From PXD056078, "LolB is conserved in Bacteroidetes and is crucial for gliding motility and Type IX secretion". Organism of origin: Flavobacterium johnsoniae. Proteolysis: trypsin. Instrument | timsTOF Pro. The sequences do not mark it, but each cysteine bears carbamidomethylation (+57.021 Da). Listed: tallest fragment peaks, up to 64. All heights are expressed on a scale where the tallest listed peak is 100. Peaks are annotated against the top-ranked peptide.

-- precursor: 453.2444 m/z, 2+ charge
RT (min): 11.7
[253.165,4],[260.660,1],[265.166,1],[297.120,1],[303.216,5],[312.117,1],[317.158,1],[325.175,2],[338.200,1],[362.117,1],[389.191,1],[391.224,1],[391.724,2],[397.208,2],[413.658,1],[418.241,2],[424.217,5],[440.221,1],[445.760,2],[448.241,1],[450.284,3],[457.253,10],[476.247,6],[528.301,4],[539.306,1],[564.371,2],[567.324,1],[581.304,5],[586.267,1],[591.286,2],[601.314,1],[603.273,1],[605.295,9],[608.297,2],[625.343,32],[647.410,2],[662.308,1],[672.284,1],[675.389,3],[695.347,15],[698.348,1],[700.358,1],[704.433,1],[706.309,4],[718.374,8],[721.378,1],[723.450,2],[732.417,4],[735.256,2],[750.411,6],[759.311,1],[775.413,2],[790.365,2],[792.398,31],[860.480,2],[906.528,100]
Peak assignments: 303.22 = y2; 418.24 = y3; 581.30 = y4; 603.27 = b5; 695.35 = y5; 792.40 = y6
Likeliest peptide: LPNYDKR
Probability correct: 99%
Lower-ranked matches: none in contention
Mass error: -2.7 ppm | Bonds covered: 5 of 6 | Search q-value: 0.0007 | Source protein: Uncharacterized protein (SAMN05444388_102362, A0A1M5J2P9) | Species: Flavobacterium johnsoniae | Stretches of unproven order: K6-R7